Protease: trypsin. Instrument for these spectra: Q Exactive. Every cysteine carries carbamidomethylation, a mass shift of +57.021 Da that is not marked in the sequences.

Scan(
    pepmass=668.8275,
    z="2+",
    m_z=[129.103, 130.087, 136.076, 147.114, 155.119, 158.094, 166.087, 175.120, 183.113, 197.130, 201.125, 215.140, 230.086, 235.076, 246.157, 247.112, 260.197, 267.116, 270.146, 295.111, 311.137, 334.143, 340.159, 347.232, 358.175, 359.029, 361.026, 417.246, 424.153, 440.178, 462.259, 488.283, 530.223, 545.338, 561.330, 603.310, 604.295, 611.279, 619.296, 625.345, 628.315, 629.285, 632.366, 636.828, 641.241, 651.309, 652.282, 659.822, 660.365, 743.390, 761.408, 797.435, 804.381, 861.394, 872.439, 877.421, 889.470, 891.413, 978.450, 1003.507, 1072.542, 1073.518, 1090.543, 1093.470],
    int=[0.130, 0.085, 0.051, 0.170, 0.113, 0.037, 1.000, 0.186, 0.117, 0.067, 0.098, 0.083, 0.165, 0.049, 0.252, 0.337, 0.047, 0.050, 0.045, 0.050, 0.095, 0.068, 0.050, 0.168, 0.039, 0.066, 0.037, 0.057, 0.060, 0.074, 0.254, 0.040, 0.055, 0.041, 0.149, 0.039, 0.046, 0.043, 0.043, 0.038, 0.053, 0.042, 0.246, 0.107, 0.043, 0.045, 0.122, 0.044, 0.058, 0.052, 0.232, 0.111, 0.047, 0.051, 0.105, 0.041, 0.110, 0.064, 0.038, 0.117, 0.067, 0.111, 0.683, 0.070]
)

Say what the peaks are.
147.114,y1 +K
260.197,y2 +I
347.232,y3 +S
462.259,y4 +D
561.330,y5 +V
632.366,y6 +A
761.408,y7 +E
889.470,y8 +Q
1003.507,y9 +N
1090.543,y10 +S
619.296,y11^2 +M[+15.9949]
247.112,b2 +VM[+15.9949]
334.143,b3 +S
129.103,y1-H2O
130.087,y1-NH3
743.390,y7-H2O
872.439,y8-NH3
1072.542,y10-H2O
1073.518,y10-NH3
183.113,b2-CH4SO
270.146,b3-CH4SO
636.828,precursor-CH4SO^2
659.822,precursor-H2O^2
201.125,internal-SI
235.076,internal-M[+15.9949]S

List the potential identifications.
VM[+15.9949]SNQEAVDSIK
Confidence: 99%

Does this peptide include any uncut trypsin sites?
There are none.

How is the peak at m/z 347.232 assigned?
Identity of m/z 347.232: y3 - the last 3 residues (SIK), charge 1+.